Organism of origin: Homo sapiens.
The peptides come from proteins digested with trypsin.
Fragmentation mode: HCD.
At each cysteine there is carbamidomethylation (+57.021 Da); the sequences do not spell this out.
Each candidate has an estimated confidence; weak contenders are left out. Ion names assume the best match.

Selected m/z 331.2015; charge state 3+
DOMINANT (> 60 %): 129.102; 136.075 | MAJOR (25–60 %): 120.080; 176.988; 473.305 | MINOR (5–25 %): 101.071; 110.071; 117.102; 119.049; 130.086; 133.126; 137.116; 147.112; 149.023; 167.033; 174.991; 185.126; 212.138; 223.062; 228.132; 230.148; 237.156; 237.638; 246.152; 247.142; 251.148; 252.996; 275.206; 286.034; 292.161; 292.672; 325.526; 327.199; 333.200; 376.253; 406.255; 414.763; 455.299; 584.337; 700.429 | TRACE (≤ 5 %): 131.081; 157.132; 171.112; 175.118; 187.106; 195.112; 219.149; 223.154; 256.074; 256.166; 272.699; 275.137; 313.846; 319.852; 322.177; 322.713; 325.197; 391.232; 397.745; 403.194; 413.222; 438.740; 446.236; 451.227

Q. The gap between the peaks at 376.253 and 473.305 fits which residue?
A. Here the gap is 97.052, a match for proline (P) with its residue mass of 97.053.

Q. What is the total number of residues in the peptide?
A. Residue count: 8.

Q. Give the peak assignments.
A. y1 (147.11); y2 (275.21); y3 (376.25); y4 (473.31); y4 2+ (237.16); y6 (700.43); y7 2+ (414.76); b2 (292.16); b3 (391.23); y1-H2O (129.10); y1-NH3 (130.09); y4-H2O (455.30); y5-NH3 (584.34); y5-NH3 2+ (292.67); y7-NH3 2+ (406.26); b2-NH3 (275.14); precursor-H2O 3+ (325.20); precursor-NH3 3+ (325.53); PTK internal (327.20); Imm-Q (101.07); Imm-Y (136.08)

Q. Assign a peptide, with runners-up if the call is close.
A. {"YKVQPTKK": 0.99}

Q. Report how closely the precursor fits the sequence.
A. Theoretical m/z = 331.2027, thus error = -3.6 ppm.